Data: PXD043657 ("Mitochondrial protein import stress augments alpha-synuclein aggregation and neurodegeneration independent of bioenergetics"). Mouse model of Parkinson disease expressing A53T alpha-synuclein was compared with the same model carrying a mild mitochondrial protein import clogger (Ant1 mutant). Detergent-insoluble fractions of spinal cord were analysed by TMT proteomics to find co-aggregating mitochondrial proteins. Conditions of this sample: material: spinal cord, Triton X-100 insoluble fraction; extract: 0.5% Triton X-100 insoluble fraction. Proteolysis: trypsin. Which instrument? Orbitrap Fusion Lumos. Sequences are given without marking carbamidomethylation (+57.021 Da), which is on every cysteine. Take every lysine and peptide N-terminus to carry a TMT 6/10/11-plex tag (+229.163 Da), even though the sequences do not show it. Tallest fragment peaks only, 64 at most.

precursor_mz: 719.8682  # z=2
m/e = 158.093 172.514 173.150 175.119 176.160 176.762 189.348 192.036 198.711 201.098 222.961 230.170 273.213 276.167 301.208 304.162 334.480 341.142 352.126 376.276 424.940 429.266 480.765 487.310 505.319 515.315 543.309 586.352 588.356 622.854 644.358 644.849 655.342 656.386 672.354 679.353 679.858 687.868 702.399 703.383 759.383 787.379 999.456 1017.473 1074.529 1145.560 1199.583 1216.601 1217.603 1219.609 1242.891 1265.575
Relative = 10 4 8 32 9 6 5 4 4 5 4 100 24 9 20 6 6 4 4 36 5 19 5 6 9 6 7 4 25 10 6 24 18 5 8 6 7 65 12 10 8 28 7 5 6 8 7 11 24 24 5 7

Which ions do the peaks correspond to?
230.17 -> cleaved tag, 273.21 -> a1, 301.21 -> b1, 376.28 -> y1, 429.27 -> b2, 487.31 -> y2-H2O, 505.32 -> y2, 515.32 -> a3, 543.31 -> b3, 588.36 -> y3-CH4SO, 644.36 -> a4, 672.35 -> b4, 687.87 -> prec-CH4SO^2, 703.38 -> y4-CH4SO, 759.38 -> a5, 787.38 -> b5, 999.46 -> b7-CH4SO, 1074.53 -> y7-CH4SO

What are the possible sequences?
#1 AQNEDM(ox)EK | 0.99

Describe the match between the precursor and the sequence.
The error is +3.0 ppm relative to the theoretical m/z of 719.8660.

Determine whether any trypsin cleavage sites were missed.
Count: 0.

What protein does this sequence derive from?
Laminin subunit alpha-2 (Lama2, Q60675), residues 1759 to 1766.

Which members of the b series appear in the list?
b1, b2, b3, b4 and b5.